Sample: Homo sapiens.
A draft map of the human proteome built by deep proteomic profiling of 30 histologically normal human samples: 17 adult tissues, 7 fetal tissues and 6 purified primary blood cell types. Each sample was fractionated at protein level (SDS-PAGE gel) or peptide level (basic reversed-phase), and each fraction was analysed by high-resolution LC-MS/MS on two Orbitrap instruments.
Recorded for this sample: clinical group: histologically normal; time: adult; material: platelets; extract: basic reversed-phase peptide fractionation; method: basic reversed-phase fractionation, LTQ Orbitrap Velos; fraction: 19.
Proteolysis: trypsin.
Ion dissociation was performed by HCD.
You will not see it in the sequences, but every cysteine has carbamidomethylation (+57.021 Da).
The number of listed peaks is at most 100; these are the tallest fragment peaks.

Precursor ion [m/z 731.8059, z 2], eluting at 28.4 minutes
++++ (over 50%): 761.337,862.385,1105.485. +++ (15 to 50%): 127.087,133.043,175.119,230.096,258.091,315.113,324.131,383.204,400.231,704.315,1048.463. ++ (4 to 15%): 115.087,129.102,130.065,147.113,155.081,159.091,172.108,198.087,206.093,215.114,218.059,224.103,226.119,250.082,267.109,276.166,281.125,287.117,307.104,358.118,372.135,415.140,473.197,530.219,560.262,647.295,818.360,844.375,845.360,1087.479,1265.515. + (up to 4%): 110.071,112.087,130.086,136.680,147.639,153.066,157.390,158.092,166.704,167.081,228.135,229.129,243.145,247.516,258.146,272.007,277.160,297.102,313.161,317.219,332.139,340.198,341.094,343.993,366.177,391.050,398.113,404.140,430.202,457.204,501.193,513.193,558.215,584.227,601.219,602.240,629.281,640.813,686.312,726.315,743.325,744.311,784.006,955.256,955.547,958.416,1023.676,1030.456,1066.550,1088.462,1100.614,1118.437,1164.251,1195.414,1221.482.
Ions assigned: R-NH3 immonium at 112.087, C(cam) immonium at 133.043, y1-NH3+ at 158.092, W immonium at 159.091, y1+ at 175.119, b2+ at 198.087, int CG at 218.059, int PQ at 226.119, int PC-CO at 230.096, int PC at 258.091, int PCG at 315.113, b3+ at 358.118, y3-NH3+ at 383.204, y3+ at 400.231, int CGW at 404.140, b4+ at 415.140, int PCGW at 501.193, y4+ at 560.262, b5+ at 601.219, int PCGWT at 602.240, y5-H2O+ at 629.281, y5+ at 647.295, y6+ at 704.315, y7-H2O+ at 743.325, y7-NH3+ at 744.311, y7+ at 761.337, y8-H2O+ at 844.375, y8-NH3+ at 845.360, y8+ at 862.385, y9-H2O+ at 1030.456, y9+ at 1048.463, y10-H2O+ at 1087.479, y10-NH3+ at 1088.462, y10+ at 1105.485, y11+ at 1265.515
Best hit: (carb)-GPCGWTGGSCPQR
ID confidence: confident, 99%
Mods: carbamylation on the N-terminus
Formula: C58H87N21O20S2
Share of listed intensity explained: 65%
Source protein: Multimerin-1 (MMRN1, Q13201)
Position in protein: 236-248
Neutral mass: 1461.597 Da